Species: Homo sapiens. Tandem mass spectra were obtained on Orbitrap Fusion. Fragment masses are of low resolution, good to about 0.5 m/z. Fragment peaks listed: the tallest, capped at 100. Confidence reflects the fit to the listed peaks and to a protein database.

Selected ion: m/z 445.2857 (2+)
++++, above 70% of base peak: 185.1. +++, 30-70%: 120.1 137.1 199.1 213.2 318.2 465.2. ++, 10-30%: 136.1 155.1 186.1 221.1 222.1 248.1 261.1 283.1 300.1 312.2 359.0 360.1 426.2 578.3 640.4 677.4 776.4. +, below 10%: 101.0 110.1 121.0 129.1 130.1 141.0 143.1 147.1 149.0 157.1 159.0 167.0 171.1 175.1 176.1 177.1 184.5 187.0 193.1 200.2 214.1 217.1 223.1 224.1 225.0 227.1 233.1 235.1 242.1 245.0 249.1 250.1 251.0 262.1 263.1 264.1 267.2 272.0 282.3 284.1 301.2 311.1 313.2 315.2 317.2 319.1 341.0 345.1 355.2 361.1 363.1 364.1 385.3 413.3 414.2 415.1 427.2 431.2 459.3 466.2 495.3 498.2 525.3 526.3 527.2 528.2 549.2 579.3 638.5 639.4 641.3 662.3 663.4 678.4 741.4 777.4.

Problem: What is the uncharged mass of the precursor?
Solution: 888.557 Da, found by subtracting 1.00728 from the m/z and multiplying the difference by 2.

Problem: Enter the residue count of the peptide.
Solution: Number of residues: 7.

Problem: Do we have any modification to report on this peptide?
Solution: Yes, the peptide carries a heavy SILAC label on K7.

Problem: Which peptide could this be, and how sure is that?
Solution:
1. IVVLFYK[+8.0142] | 99%

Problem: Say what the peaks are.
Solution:
mz,ion
120.1,immonium F
136.1,immonium Y
137.1,y_1-H2O
155.1,y_1
185.1,a_2
213.2,b_2
300.1,y_2-H2O
312.2,b_3
318.2,y_2
465.2,y_3
466.2,y_3 isotope
578.3,y_4
579.3,y_4 isotope
677.4,y_5
678.4,y_5 isotope
776.4,y_6
777.4,y_6 isotope

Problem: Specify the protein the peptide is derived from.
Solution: eIF5-mimic protein 1 (BZW2, Q9Y6E2), residues 363 to 369 (other genes whose proteins hold it: 1).

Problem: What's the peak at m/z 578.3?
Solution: The signal at m/z 578.3 is annotated y_4: the last 4 residues (LFYK), charge 1+.

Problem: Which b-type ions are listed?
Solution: b2 and b3.

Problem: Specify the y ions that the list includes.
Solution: y1, y2, y3, y4, y5 and y6.